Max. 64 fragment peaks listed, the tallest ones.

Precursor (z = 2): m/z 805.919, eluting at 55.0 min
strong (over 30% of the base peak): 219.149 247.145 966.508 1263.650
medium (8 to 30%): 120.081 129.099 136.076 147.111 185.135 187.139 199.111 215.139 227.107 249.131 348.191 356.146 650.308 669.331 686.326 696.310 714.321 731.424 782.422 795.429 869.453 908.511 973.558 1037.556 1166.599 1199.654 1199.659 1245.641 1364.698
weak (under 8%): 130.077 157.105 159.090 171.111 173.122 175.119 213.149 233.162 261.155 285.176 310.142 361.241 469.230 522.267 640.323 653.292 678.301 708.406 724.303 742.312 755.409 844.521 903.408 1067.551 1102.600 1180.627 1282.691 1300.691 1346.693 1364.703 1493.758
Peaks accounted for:
  120.081 Imm-F
  147.111 y1
  219.149 a2
  247.145 b2
  348.191 b3
  356.146 internal PEE
  361.241 y3
  469.230 internal PEEI
  795.429 y7
  908.511 y8
  973.558 y9-CH4SO
  1037.556 y9
  1102.600 y10-CH4SO
  1166.599 y10
  1199.654 y11-CH4SO
  1245.641 y11-H2O
  1263.650 y11
  1300.691 y12-CH4SO
  1346.693 y12-H2O
  1364.698 y12
  1493.758 y13-H2O
Suggested sequence: VFTPEEISSM(+15.99)ILTK - 99%
PTMs: oxidation on M10
Formula: C72H119N15O24S
Calculated mass: 1609.8273 Da
Matched intensity: 45%
Backbone bonds with an ion: 8 of 13
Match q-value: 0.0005
Neutral mass: 1609.823 Da
Residues whose order the peaks leave open: V1-F2, S8-I11, L12-T13

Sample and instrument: Digest: trypsin.